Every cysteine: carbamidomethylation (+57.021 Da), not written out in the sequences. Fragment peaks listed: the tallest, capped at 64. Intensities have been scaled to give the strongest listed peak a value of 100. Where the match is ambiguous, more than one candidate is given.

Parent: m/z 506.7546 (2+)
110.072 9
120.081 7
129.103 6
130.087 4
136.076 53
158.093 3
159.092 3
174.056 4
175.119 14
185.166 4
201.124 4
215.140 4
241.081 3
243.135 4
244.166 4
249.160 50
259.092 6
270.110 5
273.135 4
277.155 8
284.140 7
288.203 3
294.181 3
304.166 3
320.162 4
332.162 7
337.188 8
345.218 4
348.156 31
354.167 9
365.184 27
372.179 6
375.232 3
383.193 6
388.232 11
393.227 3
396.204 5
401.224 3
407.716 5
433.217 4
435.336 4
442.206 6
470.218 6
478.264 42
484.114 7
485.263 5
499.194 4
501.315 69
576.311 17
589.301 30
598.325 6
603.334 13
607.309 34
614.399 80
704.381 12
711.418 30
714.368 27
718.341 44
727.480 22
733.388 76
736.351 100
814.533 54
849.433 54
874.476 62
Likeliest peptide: YLEELW[Dioxidation]K
ID confidence: good, 90%
Modifications: dioxidation on W6; Formula: C48H69N9O15; Precursor error: +3.3 ppm; Protein match: Ribosomal protein L15 (BN1205_069230, B9PN66); Protein positions: 6-12; Protein's organism: Toxoplasma gondii; Measured neutral mass: 1011.495 Da; Order not fixed by the main ion series: W6-K7
Peak identities: y1-H2O (129.103), y1-NH3 (130.087), Y immonium (136.076), W immonium (159.092), int. LE-CO (215.140), int. EE-H2O (241.081), int. LE (243.135), a2 (249.160), int. EE (259.092), b2 (277.155), int. LW[Dioxidation]-CO (304.166), int. LW[Dioxidation] (332.162), y2-NH3 (348.156), int. LEE-H2O (354.167), y2 (365.184), int. LEE (372.179), y3 (478.264), int. LEEL (485.263), y4-H2O (589.301), y4 (607.309), y5-H2O (718.341), y5 (736.351), y6 (849.433)

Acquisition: Species listed for the study: Homo sapiens and Toxoplasma gondii RH. Conditions of this sample: strain: RH AP2XII-1 mAID / AP2XI-2 mAID; material: infected human foreskin fibroblast cells; genotype: AP2XII-1 and AP2XI-2 conditional double knockdown (auxin-inducible degron); treatment: indole-3-acetic acid (AP2 depletion); time: 48 h; medium: DMEM with 10% fetal bovine serum. The proteins were cleaved with trypsin. Acquisition instrument: Q Exactive HF.